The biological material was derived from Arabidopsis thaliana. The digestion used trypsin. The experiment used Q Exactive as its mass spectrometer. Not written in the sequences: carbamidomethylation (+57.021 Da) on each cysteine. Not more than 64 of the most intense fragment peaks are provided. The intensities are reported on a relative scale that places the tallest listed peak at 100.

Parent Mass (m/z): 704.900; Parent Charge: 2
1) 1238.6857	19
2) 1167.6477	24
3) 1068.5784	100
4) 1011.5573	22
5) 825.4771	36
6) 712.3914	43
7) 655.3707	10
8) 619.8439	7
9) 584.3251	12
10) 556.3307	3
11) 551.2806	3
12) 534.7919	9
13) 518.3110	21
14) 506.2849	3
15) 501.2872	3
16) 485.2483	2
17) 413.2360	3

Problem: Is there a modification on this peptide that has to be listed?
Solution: No, none to report.

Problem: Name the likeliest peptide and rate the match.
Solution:
* GIAVGWLGHPVFR, secure, 99%

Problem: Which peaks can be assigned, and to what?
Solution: 1068.5784 y9 | 712.3914 y6 | 825.4771 y7 | 1167.6477 y10 | 1011.5573 y8 | 518.3110 y4 | 1238.6857 y11 | 584.3251 b6 | 655.3707 y5 | 534.7919 y9^2 | 619.8439 y11^2 | 501.2872 y4-17 | 506.2849 y8^2 | 556.3307 a6

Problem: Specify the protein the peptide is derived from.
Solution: Photosystem II CP47 reaction center protein (psbB, P56777), residues 335 to 347.

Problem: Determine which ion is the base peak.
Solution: m/z 1068.5784: y9, the last 9 residues (GWLGHPVFR), charge 1+.

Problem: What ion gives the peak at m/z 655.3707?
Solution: The peak at m/z 655.3707 is the ion y5, which here means the last 5 residues (HPVFR), charge 1+.